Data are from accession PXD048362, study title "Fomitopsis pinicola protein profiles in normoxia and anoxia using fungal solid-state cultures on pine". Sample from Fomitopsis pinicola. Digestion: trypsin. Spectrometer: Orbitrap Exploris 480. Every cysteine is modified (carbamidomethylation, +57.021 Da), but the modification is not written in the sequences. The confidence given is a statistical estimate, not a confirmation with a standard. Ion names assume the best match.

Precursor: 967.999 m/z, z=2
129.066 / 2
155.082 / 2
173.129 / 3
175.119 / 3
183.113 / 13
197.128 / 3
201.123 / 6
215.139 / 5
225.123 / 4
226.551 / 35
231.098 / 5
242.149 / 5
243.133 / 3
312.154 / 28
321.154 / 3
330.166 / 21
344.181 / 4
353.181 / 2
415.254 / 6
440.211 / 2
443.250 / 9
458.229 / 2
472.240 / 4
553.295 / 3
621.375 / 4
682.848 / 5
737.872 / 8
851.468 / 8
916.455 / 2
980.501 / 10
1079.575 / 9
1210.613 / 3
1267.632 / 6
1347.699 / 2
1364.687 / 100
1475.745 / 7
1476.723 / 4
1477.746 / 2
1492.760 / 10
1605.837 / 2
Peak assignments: y1 at 175.119; y5 at 621.375; y7 at 851.468; y8 at 980.501; y9 at 1079.575; y10 at 1210.613; y11 at 1267.632; y12 at 1364.687; y12^2 at 682.848; y13 at 1492.760; y14 at 1605.837; b2 at 201.123; b3 at 330.166; b4 at 443.250; y13-H2O^2 at 737.872; b2-H2O at 183.113; b3-H2O at 312.154; b5-H2O at 553.295; a2 at 173.129; a4 at 415.254; internal-PG at 155.082; internal-EI-CO at 215.139; internal-EI-H2O at 225.123; internal-TE at 231.098; internal-IQ at 242.149; internal-EI at 243.133; internal-TEI at 344.181; internal-TEIQ at 472.240
Sequence: VTEIQPGMVETEFSIVR
Certainty: 99%
PTMs: none | Elemental formula: C85H139N21O28S | Matched intensity: 81% | Bonds covered: 11 of 16 | Protein match: NAD-binding protein (FOMPIDRAFT_158881, S8ELN7) | Neutral mass: 1933.983 Da | Order not fixed by the main ion series: V1-T2, T11-E12, F13-V16